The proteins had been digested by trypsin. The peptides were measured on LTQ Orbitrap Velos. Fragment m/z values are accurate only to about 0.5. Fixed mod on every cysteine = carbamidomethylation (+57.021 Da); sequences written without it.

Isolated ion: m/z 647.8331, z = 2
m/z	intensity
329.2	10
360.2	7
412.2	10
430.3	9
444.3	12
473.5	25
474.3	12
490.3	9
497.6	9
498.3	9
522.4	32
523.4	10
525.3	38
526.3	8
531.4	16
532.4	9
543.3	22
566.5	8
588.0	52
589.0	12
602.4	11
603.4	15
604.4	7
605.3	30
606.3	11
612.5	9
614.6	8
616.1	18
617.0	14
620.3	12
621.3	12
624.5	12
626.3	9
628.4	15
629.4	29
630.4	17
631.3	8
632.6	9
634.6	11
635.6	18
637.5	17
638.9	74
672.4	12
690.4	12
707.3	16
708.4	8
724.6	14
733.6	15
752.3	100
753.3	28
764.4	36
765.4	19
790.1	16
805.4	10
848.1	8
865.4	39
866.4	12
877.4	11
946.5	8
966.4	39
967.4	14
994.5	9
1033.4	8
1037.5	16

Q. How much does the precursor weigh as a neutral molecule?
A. From (m/z − 1.00728) × 2 we get 1293.652 Da.

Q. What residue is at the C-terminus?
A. R = arginine.

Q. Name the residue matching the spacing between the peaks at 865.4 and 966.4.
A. The match is threonine (T): gap 101.0, residue mass 101.0.

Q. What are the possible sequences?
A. SGLATLFDEVSR (prob. 0.99)

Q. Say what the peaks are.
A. 490.3 y4, 605.3 y5, 752.3 y6, 865.4 y7, 966.4 y8, 1037.5 y9, 329.2 b4, 430.3 b5, 543.3 b6, 690.4 b7, 805.4 b8, 1033.4 b10, 412.2 b5-H2O, 525.3 b6-H2O, 672.4 b7-H2O, 638.9 prec-H2O²⁺, 526.3 b6-H2O iso1, 606.3 y5 iso1, 753.3 y6 iso1, 866.4 y7 iso1, 967.4 y8 iso1

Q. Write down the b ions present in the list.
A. b4, b5, b6, b7, b8 and b10.